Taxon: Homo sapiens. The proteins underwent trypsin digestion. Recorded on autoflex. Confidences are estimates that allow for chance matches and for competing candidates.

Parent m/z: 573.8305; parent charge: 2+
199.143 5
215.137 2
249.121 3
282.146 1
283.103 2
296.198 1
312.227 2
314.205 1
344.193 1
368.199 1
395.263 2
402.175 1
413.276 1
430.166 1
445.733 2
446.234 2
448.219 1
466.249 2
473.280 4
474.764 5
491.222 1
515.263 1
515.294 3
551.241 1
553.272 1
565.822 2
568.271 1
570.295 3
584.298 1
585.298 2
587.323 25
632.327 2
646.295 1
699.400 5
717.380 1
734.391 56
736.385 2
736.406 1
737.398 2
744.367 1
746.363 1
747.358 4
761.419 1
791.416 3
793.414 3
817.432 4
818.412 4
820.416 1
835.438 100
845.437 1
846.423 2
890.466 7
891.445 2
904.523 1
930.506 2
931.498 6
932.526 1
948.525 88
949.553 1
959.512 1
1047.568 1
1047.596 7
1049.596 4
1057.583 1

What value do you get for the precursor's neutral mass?
The calculation (m/z − 1.00728) × 2 returns 1145.646 Da.

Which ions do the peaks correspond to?
473.280 y4 | 587.323 y5 | 734.391 y6 | 835.438 y7 | 948.525 y8 | 474.764 y8(2+) | 1047.596 y9 | 199.143 b2 | 312.227 b3 | 413.276 b4 | 570.295 y5-NH3 | 817.432 y7-H2O | 818.412 y7-NH3 | 930.506 y8-H2O | 931.498 y8-NH3 | 466.249 y8-NH3(2+) | 515.294 y9-H2O(2+) | 395.263 b4-H2O | 215.137 internal IT | 249.121 internal TF | 296.198 internal VIT-H2O | 314.205 internal VIT | 491.222 internal TFNQ

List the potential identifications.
{"VVITFNQGLR": 0.99}